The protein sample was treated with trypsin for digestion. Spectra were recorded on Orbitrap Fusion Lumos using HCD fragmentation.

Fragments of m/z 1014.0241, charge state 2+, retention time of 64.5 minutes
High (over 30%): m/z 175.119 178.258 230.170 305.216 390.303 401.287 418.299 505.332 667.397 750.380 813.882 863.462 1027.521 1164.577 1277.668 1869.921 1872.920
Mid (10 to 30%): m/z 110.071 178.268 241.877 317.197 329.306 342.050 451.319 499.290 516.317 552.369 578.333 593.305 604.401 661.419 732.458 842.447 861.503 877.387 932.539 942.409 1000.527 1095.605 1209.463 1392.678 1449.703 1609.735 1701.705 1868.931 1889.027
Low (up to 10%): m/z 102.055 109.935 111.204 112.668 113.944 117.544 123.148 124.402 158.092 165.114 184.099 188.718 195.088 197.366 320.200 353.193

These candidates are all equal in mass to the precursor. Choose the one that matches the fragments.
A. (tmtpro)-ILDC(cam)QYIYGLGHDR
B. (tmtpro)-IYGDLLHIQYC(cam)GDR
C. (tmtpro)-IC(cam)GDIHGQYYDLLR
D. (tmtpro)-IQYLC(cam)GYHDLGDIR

Option C: (tmtpro)-IC(cam)GDIHGQYYDLLR. The matched b and y ions number 3 for A, 3 for B, 17 for C and 3 for D.

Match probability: 0.99
Identified fragments: y1 = 175.12, y3 = 401.29, y4 = 516.32, y6 = 842.45, y8 = 1027.52, y9 = 1164.58, y10 = 1277.67, y11 = 1392.68, y12 = 1449.70, y13 = 1609.74, b1 = 418.30, b2 = 578.33, b4 = 750.38, b5 = 863.46, b6 = 1000.53, b8²⁺ = 593.31, b11²⁺ = 813.88, y1-NH3 = 158.09, y4-NH3 = 499.29, a1 = 390.30, internal-HG = 195.09, Imm-H = 110.07, whole tag = 305.22